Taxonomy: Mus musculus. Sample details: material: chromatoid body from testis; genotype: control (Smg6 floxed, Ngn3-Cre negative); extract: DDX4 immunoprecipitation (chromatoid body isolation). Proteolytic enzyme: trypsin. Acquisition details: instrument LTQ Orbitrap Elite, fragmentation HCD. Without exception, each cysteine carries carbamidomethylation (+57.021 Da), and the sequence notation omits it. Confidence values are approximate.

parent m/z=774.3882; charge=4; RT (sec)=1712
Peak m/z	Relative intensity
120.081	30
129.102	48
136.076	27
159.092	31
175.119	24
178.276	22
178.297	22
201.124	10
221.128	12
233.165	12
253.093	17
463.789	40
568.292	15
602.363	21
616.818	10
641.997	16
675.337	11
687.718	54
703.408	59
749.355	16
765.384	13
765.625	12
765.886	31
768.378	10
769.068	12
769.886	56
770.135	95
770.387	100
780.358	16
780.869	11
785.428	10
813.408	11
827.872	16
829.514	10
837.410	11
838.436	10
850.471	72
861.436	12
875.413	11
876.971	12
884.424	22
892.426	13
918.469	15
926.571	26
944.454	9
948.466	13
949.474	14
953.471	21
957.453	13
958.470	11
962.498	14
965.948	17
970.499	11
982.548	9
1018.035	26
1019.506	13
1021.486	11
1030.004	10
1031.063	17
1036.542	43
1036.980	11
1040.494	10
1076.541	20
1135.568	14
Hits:
#1 EGAQKEGLMLDSHEELYKWFTSQVIR (99%)
Molecular formula: C138H212N36O43S
Calculated monoisotopic mass: 3093.5230 Da
Precursor mass error: +0.2 ppm
Share of listed intensity explained: 52%
Bonds covered: 13 of 25
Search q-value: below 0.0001
Organism: Mus musculus
Neutral mass: 3093.524 Da
Residues whose order the peaks leave open: E1-L8, D11-S12, H13-E14, S22-I25
Fragment ions: 770.387 [parent-NH3^4 isotope], 770.135 [parent-NH3^4], 850.471 [y7], 703.408 [y6], 769.886 [parent-H2O^4], 1036.542 [y8], 159.092 [immonium W], 120.081 [immonium F], 136.076 [immonium Y], 175.119 [y1], 884.424 [b16^2], 602.363 [y5], 953.471 [y15-NH3^2], 965.948 [b17^2], 827.872 [b15^2], 918.469 [y14^2], 1019.506 [y16^2], 1021.486 [b18-NH3^2], 875.413 [b16-H2O^2], 813.408 [b8], 1030.004 [b18^2], 785.428 [y12^2], 1040.494 [b10-NH3], 944.454 [b9]